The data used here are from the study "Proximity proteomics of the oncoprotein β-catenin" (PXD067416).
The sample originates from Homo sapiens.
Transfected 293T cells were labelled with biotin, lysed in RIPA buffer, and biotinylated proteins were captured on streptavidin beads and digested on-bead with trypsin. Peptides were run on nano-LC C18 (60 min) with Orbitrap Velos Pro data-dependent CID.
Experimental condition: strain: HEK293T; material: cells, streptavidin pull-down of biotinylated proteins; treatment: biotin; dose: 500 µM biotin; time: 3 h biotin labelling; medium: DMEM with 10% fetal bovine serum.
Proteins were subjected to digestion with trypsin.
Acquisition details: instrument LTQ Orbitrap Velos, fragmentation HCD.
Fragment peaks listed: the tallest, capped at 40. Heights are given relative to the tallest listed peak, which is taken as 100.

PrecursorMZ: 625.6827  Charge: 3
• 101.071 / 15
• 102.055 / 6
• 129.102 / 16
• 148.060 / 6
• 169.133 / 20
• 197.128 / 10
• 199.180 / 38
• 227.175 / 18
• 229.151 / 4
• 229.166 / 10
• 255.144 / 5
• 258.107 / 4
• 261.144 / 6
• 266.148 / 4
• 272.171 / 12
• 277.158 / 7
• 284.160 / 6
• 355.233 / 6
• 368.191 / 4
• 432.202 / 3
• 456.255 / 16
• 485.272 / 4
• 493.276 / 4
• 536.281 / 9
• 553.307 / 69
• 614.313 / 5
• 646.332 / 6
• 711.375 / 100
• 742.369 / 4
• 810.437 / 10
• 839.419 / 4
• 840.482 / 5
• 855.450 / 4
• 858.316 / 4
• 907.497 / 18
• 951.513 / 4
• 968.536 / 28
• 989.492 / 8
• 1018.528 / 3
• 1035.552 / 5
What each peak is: 272.171 = y2, 456.255 = y4, 553.307 = y5, 277.158 = y5++, 711.375 = y7, 810.437 = y8, 907.497 = y9, 1035.552 = y10, 227.175 = b2, 355.233 = b3, 840.482 = b7, 968.536 = b8, 255.144 = y2-NH3, 536.281 = y5-NH3, 1018.528 = y10-NH3, 951.513 = b8-NH3, 199.180 = a2, 169.133 = internal PV-CO, 197.128 = internal PV, 258.107 = internal QE, 266.148 = internal APP, 284.160 = internal PVS, 485.272 = internal KLDQ, 101.071 = Imm-Q, 102.055 = Imm-E
Possible identities:
1. ILQEKLDQPVSAPPSPR (99%)
Formula: C83H139N23O26 | Mass error: +0.1 ppm | Species: Homo sapiens | Observed mass: 1874.026 Da